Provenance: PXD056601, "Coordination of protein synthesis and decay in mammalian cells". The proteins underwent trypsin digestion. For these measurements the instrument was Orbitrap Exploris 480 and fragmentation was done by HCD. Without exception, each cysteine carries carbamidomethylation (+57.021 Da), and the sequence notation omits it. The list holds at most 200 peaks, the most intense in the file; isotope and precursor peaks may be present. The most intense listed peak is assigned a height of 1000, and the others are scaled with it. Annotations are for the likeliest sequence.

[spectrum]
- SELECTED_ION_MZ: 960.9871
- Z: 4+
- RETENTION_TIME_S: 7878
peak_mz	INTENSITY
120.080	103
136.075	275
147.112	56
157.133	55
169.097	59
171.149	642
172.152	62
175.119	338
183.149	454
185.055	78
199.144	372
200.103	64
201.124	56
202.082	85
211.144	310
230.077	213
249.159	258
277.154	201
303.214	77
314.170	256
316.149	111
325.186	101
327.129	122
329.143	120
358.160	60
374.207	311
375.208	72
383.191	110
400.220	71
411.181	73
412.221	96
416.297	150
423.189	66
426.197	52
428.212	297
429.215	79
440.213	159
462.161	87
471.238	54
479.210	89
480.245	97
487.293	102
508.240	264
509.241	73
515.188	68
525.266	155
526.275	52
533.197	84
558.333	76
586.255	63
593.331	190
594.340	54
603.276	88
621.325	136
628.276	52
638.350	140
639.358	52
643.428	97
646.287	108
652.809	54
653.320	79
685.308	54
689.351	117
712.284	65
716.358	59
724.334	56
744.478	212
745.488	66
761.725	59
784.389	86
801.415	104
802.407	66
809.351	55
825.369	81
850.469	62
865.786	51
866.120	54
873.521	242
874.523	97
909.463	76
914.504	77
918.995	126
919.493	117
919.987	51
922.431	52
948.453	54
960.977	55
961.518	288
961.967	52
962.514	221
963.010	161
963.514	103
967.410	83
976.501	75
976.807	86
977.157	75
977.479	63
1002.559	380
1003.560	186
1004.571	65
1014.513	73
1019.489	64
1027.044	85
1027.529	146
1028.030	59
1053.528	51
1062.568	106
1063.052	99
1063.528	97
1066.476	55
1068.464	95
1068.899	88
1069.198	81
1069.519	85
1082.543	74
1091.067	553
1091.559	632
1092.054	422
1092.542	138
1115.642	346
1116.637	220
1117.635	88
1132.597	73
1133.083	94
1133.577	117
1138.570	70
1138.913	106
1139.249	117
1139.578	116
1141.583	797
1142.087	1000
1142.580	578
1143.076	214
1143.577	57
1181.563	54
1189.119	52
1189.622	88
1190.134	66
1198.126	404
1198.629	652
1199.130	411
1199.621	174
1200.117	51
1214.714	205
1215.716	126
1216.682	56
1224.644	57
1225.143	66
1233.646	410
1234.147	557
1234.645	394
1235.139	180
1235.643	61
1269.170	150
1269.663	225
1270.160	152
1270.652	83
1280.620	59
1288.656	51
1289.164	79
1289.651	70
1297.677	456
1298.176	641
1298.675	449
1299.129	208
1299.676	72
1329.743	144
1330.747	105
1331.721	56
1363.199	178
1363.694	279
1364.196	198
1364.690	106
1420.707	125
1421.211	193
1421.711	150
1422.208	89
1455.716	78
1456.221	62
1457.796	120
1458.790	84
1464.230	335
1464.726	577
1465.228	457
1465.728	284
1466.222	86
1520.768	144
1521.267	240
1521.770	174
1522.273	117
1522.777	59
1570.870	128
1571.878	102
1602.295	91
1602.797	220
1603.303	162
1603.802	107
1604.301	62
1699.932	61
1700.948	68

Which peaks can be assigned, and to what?
175.119 y1 +R | 303.214 y2 +K | 416.297 y3 +L | 643.428 y5 +NI | 744.478 y6 +T | 873.521 y7 +E | 1002.559 y8 +E | 1115.642 y9 +L | 558.333 y9^2 | 1214.714 y10 +V | 1329.743 y11 +D | 1457.796 y12 +Q | 1570.870 y13 +L | 1699.932 y14 +E | 850.469 y14^2 | 918.995 y15^2 +H | 1027.044 y17^2 +ES | 1062.568 y18^2 +A | 1091.067 y19^2 +G | 1141.583 y20^2 +T | 1198.126 y21^2 +L | 1233.646 y22^2 +A | 1269.170 y23^2 +A | 1297.677 y24^2 +G | 1363.199 y25^2 +M | 1420.707 y26^2 +D | 1464.230 y27^2 +S | 976.501 y27^3 | 1520.768 y28^2 +L | 1602.295 y29^2 +Y | 1138.570 y31^3 +PI | 199.144 b2 +VV | 314.170 b3 +D | 428.212 b4 +N | 525.266 b5 +P | 638.350 b6 +I | 801.415 b7 +Y | 914.504 b8 +L | 1053.528 y18-18^2 | 1082.543 y19-17^2 | 1132.597 y20-18^2 | 1133.083 y20-17^2 | 1189.119 y21-18^2 | 1189.622 y21-17^2 | 1224.644 y22-18^2 | 1288.656 y24-18^2 | 1455.716 y27-17^2 | 411.181 b4-17 | 508.240 b5-17 | 621.325 b6-17 | 784.389 b7-17 | 171.149 a2 | 400.220 a4 | 183.149 internal-PI-28 | 200.103 internal-GAA | 201.124 internal-LS | 202.082 internal-DN-28 | 211.144 internal-PI | 230.077 internal-DN | 249.159 internal-IY-28 | 277.154 internal-IY | 316.149 internal-LSD | 325.186 internal-NPI | 327.129 internal-DNP | 329.143 internal-VDN | 374.207 internal-PIY | 426.197 internal-VDNP | 440.213 internal-DNPI | 487.293 internal-PIYL | 689.351 internal-PIYLSD | 136.075 imm. Y | 172.152 a2+i | 375.208 internal-PIY+i | 429.215 b4+i | 509.241 b5-17+i | 639.358 b6+i | 874.523 y7+i | 919.493 y15^2+i | 919.987 y15^2+2i | 1003.560 y8+i | 1004.571 y8+2i | 1091.559 y19^2+i | 1092.054 y19^2+2i | 1116.637 y9+i | 1117.635 y9+2i | 1133.577 y20-17^2+i | 1138.913 y31^3+i | 1139.249 y31^3+2i | 1139.578 y31^3+3i | 1142.087 y20^2+i | 1142.580 y20^2+2i | 1143.076 y20^2+3i | 1190.134 y21-17^2+i | 1198.629 y21^2+i | 1199.130 y21^2+2i | 1199.621 y21^2+3i | 1215.716 y10+i | 1225.143 y22-18^2+i | 1234.147 y22^2+i | 1234.645 y22^2+2i | 1235.139 y22^2+3i | 1269.663 y23^2+i | 1270.160 y23^2+2i | 1270.652 y23^2+3i | 1289.164 y24-18^2+i | 1298.176 y24^2+i | 1298.675 y24^2+2i | 1330.747 y11+i | 1363.694 y25^2+i | 1364.196 y25^2+2i | 1364.690 y25^2+3i | 1421.211 y26^2+i | 1421.711 y26^2+2i | 1422.208 y26^2+3i | 1456.221 y27-17^2+i | 1458.790 y12+i | 1464.726 y27^2+i | 1465.228 y27^2+2i | 1465.728 y27^2+3i | 1521.267 y28^2+i | 1521.770 y28^2+2i | 1522.273 y28^2+3i | 1571.878 y13+i | 1602.797 y29^2+i | 1603.303 y29^2+2i | 1603.802 y29^2+3i | 1700.948 y14+i

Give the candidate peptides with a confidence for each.
VVDNPIYLSDMGAALTGAESHELQDVLEETNILKR (confident, 99%)

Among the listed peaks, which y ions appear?
y1, y2, y3, y5, y6, y7, y8, y9, y10, y11, y12, y13, y14, y15, y17, y18, y19, y20, y21, y22, y23, y24, y25, y26, y27, y28, y29 and y31.

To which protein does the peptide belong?
Lon protease homolog, mitochondrial (Lonp1, Q8CGK3), residues 313 to 347.